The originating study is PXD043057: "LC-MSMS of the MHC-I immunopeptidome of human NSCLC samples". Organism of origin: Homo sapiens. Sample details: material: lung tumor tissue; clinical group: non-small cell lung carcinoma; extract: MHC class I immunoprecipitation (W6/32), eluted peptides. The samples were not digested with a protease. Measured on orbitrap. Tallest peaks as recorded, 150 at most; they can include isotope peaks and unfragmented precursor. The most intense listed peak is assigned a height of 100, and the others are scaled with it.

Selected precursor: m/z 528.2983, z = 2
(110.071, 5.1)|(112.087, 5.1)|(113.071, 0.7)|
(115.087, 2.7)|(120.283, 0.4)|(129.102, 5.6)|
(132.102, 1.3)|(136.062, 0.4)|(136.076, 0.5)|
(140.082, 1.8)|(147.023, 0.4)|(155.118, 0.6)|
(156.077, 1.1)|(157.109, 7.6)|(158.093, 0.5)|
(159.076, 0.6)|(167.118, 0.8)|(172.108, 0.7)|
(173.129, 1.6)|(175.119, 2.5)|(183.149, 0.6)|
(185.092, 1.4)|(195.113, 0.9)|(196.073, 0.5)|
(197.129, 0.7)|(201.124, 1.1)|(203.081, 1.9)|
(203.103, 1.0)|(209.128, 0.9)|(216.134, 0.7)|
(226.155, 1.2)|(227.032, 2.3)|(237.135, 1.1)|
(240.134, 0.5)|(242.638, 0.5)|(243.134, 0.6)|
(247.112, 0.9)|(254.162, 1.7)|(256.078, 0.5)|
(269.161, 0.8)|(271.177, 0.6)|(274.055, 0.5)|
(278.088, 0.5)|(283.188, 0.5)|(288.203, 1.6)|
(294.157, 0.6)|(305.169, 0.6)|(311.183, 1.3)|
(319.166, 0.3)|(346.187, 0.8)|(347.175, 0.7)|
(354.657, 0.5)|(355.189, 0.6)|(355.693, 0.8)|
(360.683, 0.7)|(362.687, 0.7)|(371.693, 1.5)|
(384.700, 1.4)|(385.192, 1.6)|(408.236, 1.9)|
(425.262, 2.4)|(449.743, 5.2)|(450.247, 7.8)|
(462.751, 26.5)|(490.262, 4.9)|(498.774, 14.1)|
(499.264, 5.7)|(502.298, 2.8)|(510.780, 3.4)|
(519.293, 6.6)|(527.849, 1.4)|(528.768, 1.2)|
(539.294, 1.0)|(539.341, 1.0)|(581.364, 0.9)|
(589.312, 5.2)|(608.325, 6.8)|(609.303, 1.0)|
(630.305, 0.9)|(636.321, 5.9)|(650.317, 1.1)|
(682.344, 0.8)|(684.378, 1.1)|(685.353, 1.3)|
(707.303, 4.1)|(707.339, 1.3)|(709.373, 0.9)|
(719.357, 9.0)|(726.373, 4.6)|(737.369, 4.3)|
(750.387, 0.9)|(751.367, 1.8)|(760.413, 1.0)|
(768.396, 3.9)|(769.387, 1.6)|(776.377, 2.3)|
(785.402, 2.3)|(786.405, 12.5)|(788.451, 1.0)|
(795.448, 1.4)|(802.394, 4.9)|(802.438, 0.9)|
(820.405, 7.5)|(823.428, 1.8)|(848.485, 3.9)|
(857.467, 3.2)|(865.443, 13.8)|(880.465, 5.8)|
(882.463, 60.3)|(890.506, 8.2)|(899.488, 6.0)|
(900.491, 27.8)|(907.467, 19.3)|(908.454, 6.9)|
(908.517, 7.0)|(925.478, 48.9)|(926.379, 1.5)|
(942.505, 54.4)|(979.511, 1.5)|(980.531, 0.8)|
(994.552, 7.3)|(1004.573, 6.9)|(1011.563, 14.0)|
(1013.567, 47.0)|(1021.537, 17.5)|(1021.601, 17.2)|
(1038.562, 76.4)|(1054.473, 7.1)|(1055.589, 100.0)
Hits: {"RPGRPCTRL": "very high"}
Modifications: none; Monoisotopic mass: 1054.5818 Da; Share of listed intensity explained: 32%; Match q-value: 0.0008; Observed mass: 1054.582 Da; Order not shown by the fragments: P5-T7
Ions assigned: 112.087 [imm R-17], 132.102 [y1], 237.135 [b2-17], 254.162 [b2], 271.177 [y2-17], 283.188 [a3], 288.203 [y2], 294.157 [b3-17], 311.183 [b3], 384.700 [b7^2+], 450.247 [y8^2+], 462.751 [b8^2+], 519.293 [prec-18^2+], 589.312 [y5], 650.317 [b6-17], 750.387 [b7-18], 751.367 [b7-17], 768.396 [b7], 785.402 [y7-17], 802.438 [y7], 882.463 [y8-17], 899.488 [y8], 907.467 [b8-17], 1055.589 [prec]